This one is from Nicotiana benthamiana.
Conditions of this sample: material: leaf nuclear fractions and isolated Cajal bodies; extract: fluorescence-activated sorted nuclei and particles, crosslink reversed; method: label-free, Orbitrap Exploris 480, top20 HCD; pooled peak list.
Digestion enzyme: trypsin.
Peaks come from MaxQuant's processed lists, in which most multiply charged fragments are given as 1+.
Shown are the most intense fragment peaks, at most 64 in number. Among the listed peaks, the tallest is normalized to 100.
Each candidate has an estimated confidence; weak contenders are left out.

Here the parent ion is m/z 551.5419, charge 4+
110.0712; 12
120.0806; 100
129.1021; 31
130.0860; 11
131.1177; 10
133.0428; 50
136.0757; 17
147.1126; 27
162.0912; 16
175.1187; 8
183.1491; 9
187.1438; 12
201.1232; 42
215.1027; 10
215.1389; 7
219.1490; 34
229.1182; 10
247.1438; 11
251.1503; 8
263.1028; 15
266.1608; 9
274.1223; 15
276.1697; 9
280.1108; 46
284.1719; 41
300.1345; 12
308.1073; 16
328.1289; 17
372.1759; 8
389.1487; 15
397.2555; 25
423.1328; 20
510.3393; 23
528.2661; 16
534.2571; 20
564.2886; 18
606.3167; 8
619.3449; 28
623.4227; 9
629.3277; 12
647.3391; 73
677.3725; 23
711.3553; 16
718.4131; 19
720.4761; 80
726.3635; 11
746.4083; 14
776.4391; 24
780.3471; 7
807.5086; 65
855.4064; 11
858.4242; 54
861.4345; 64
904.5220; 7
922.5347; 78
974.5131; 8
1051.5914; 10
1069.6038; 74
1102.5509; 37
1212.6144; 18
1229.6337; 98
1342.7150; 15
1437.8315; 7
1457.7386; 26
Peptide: FKEELVDLC(+57.02)FDSPLLLHK
Probability correct: 99%
Molecular formula: C102H159N23O29S
Calculated monoisotopic mass: 2202.1395 Da
Error: -0.4 ppm
Explained intensity: 77%
Cleavages seen: 15 of 17
Stretches of unproven order: F1-K2
Peaks accounted for: immonium H (110.0712), immonium F (120.0806), y1-H2O (129.1021), y1-NH3 (130.0860), immonium C(cam) (133.0428), y1 (147.1126), internal-DL-CO (201.1232), internal-VD (215.1027), internal-DL (229.1182), internal-LH (251.1503), internal-FD (263.1028), y2-H2O (266.1608), internal-LC(+57.02) (274.1223), b2 (276.1697), internal-C(+57.02)F-CO (280.1108), y2 (284.1719), internal-C(+57.02)F (308.1073), internal-EEL (372.1759), internal-DLC(+57.02) (389.1487), y3 (397.2555), internal-C(+57.02)FD (423.1328), y4 (510.3393), b4 (534.2571), y10-H2O(2+) (606.3167), a5 (619.3449), y5 (623.4227), b5-H2O (629.3277), b5 (647.3391), a6 (718.4131), y6 (720.4761), b6 (746.4083), y7 (807.5086), b7 (861.4345), y8-H2O (904.5220), y8 (922.5347), b8 (974.5131), y9-H2O (1051.5914), y9 (1069.6038), y10-NH3 (1212.6144), y10 (1229.6337), y11 (1342.7150), y12 (1457.7386)